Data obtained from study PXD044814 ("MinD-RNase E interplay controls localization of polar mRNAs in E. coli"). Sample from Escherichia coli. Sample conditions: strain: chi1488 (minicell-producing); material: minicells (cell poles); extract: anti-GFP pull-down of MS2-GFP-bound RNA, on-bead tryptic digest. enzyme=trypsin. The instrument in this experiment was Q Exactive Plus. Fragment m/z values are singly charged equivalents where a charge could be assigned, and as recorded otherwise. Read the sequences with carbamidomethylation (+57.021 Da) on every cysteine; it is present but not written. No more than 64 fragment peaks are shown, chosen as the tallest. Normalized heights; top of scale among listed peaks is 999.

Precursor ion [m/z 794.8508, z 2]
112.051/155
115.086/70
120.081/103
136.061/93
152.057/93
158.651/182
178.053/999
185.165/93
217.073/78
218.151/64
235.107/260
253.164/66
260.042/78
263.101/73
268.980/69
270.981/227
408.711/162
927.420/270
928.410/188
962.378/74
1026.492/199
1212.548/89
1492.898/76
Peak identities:
218.151  y2 +AK
927.420  y8
1026.492  y9 +V
1212.548  y11 +GE
263.101  b2 +DF
235.107  a2
120.081  Imm-F
Suggested sequence: DFNGEVCTSVFDAK
Assignment confidence: strong
PTMs: only the fixed ones | Elemental formula: C68H101N17O25S | Calculated mass: 1587.6875 Da | Precursor mass error: -0.3 ppm | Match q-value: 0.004 | Organism: Escherichia coli | Specificity: one end was not made by the enzyme | Order not fixed by the main ion series: D1-F2, G4-E5, C7-D12, A13-K14